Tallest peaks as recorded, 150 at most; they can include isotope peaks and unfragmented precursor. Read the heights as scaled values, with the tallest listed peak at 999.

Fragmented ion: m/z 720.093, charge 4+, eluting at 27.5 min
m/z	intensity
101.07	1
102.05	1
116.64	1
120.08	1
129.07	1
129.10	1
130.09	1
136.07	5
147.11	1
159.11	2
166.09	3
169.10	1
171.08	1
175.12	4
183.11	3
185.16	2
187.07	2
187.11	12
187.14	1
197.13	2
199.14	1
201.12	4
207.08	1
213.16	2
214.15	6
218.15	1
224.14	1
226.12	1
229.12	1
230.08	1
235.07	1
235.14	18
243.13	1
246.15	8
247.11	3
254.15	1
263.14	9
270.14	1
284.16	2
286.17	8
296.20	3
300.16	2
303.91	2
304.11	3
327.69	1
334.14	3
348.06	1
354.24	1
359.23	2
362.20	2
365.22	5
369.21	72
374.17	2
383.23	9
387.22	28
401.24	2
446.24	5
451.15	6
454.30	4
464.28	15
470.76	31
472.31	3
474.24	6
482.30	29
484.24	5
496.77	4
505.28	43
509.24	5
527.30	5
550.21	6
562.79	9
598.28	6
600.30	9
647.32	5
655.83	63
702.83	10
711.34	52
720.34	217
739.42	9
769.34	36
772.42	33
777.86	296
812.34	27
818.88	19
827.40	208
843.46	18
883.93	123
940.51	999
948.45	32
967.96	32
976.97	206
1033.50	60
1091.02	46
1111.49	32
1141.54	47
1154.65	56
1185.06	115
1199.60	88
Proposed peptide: YVVM[+15.9949]STDLGELVDEGEDNRHKVEAR
Probability: 90%
Next best: -
PTMs: oxidation on M4 | Elemental formula: C120H193N35O45S | Theoretical neutral mass: 2876.3611 Da | Bonds covered: 17 of 24 | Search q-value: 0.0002 | Neutral mass: 2876.343 Da | Order not shown by the fragments: Y1-V2, D13-E14, G15-E16, N18-R19, H20-E23
Peak identities:
m/z 102.05: E immonium
m/z 136.07: Y immonium
m/z 175.12: y1
m/z 185.16: int LV-CO
m/z 187.07: int GE
m/z 199.14: int VV
m/z 201.12: int DL-CO
m/z 207.08: int M[+15.9949]S-CO
m/z 213.16: int LV
m/z 229.12: int DL
m/z 235.07: int M[+15.9949]S
m/z 235.14: a2
m/z 243.13: int EL
m/z 246.15: y2
m/z 247.11: int VM[+15.9949]
m/z 263.14: b2
m/z 304.11: int STD
m/z 334.14: int VM[+15.9949]S
m/z 362.20: b3
m/z 451.15: int M[+15.9949]STD
m/z 496.77: y8-NH3^2
m/z 505.28: y8^2
m/z 509.24: b4
m/z 562.79: y9^2
m/z 655.83: y11^2
m/z 711.34: y12-H2O^2
m/z 739.42: y6
m/z 769.34: y13-NH3^2
m/z 777.86: y13^2
m/z 812.34: b7
m/z 818.88: y14-NH3^2
m/z 827.40: y14^2
m/z 883.93: y15^2
m/z 948.45: y16^2
m/z 967.96: y17-H2O^2
m/z 976.97: y17^2
m/z 1033.50: y18^2
m/z 1091.02: y19^2
m/z 1111.49: b10
m/z 1141.54: y20^2
m/z 1185.06: y21^2

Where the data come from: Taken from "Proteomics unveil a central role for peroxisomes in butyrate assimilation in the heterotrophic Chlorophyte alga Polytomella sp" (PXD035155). Species of origin: Polytomella sp. SAG 198.80. Proteolysis was carried out with trypsin. The experiment used Q Exactive HF as its mass spectrometer.